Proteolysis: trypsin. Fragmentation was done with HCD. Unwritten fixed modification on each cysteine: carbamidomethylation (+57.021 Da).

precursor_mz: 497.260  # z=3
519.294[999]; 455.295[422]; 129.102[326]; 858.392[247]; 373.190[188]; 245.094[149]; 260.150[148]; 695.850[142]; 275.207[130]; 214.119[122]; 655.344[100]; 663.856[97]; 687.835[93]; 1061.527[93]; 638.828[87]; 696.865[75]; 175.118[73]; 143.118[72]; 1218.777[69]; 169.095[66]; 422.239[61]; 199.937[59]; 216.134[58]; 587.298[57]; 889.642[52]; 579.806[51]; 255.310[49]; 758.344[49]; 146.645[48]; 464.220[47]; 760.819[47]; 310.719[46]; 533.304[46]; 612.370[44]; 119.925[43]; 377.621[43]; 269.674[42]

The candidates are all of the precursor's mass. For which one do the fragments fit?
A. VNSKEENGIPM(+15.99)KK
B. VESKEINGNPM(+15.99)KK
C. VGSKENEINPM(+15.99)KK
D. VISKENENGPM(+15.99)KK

A
Matched b and y fragment ions: 9 for A, 5 for B, 5 for C and 5 for D.

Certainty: 99%
Peak labels:
- y4, 519.294
- y4-64, 455.295
- y1-18, 129.102
- b8, 858.392
- int. PM(+15.99)K, 373.190
- int. PM(+15.99), 245.094
- y4^2+, 260.150
- y12^2+, 695.850
- y2, 275.207
- b2, 214.119
- y12-64^2+, 663.856
- y9, 1061.527
- y11^2+, 638.828
- y3, 422.239
- int. SK, 216.134